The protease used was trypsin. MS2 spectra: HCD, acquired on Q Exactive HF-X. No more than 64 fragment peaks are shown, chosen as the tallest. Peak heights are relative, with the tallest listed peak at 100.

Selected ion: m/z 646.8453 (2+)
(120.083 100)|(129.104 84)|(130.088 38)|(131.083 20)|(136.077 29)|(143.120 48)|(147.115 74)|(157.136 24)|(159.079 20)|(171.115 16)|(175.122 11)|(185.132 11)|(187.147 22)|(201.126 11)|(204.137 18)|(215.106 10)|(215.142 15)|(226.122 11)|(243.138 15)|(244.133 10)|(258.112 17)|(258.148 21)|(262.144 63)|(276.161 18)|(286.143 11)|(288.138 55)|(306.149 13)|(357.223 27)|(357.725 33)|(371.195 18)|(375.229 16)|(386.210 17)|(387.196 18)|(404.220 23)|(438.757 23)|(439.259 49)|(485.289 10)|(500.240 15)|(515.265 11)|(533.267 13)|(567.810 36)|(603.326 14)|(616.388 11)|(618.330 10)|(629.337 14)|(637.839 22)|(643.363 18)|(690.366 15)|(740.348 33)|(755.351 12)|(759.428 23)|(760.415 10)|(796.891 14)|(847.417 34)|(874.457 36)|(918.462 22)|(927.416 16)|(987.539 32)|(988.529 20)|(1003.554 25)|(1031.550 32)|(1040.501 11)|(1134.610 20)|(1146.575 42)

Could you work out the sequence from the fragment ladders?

Precursor (2+) at m/z 646.8453: neutral mass 1291.676 Da.

From a start of water plus a proton (19.018), the y ions read from the C-terminal end:
y1 147.115: +128.097 = K
y2 262.144: +115.029 = D
y3 375.229: +113.085 = L/I
y5 603.326: +228.097 = tentatively D + L/I, or E + V, or M + P, or N + N, order unknown
y6 759.428: +156.102 = R
y7 874.457: +115.029 = D
y8 987.539: +113.082 = L/I
y9 1134.610: +147.071 = F
The gap from the last y ion to the whole peptide (MH+) is 158.07, which corresponds to tentatively A + S, or G + T, order unknown

Start at 1.007 (a proton) and follow the b series from the N-terminus:
b2 159.079: +158.072 = tentatively A + S, or G + T, order unknown
b3 306.149: +147.070 = F
b(n) 690.366: +384.217 = a gap, not read here
b(n) 918.462: +228.096 = tentatively D + L/I, or E + V, or M + P, or N + N, order unknown
b(n) 1031.550: +113.088 = L/I
b(n) 1146.575: +115.025 = D
From the last b ion to the whole peptide (MH+ - H2O): 128.10 = K

Together the steps give [158.072]FLDR[228.096]LDK, with each open stretch written as its mass. L is written for L/I.

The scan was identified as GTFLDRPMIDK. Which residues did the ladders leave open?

The gap of 158.072 is GT, calculated 158.069.
The gap of 228.096 is PM, calculated 228.093.
The peptide's calculated mass is 1291.659 Da.

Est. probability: 99%
What each peak is:
Imm-F 120.083
y1-H2O 129.104
y1-NH3 130.088
a2 131.083
y1 147.115
b2 159.079
y2-H2O 244.133
y2 262.144
b3-H2O 288.138
b3 306.149
y3 375.229
y9(2+) 567.810
y5 603.326
y10(2+) 618.330
p-H2O(2+) 637.839
b6 690.366
y6 759.428
y7 874.457
b8 918.462
y8 987.539
a9 1003.554
b9 1031.550
y9 1134.610
b10 1146.575